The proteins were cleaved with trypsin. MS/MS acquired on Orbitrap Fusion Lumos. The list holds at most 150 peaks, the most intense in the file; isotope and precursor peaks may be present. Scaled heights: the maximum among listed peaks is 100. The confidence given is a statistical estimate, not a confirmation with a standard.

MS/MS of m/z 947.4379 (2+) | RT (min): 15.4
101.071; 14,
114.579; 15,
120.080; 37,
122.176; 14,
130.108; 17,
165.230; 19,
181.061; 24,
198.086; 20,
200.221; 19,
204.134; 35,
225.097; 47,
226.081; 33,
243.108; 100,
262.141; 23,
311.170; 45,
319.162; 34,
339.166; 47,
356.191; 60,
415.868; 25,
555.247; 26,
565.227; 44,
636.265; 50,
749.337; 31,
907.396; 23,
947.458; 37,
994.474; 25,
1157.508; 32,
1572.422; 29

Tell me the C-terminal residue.
Lysine, written K.

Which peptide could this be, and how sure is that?
QNIFSFYSSALAMDDGK
Conf.: confident, 99%
Competing matches: none found

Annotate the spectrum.
101.071 a1
120.080 imm F
204.134 y2
225.097 b2-H2O
226.081 b2-NH3
243.108 b2
319.162 y3
339.166 b3-NH3
356.191 b3
565.227 y5
636.265 y6
1157.508 y11